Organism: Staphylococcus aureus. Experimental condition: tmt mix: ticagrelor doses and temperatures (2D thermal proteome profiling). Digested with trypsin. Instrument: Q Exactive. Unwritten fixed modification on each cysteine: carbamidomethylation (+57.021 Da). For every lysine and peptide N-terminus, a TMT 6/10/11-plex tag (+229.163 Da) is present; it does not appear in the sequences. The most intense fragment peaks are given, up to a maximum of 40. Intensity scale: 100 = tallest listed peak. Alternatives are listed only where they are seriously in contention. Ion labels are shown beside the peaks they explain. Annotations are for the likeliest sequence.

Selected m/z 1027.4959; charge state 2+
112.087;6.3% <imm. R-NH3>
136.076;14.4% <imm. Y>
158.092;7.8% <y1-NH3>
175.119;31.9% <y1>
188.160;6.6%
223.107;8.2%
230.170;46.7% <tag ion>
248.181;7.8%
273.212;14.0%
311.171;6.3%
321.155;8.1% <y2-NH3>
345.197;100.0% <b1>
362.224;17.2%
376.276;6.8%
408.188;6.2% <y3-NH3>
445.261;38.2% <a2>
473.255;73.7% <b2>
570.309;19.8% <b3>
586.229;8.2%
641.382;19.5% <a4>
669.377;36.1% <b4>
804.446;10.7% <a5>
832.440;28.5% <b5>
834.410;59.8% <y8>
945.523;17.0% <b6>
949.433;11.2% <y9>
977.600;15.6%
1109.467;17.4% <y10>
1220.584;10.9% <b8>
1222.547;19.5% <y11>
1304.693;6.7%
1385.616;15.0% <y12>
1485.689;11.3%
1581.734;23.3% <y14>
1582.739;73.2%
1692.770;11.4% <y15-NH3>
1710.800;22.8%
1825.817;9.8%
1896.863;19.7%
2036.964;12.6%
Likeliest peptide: DQPVYLCDAN(-nh3)GIASYR - 0.60; something else - 0.40
Neutral mass: 2052.977 Da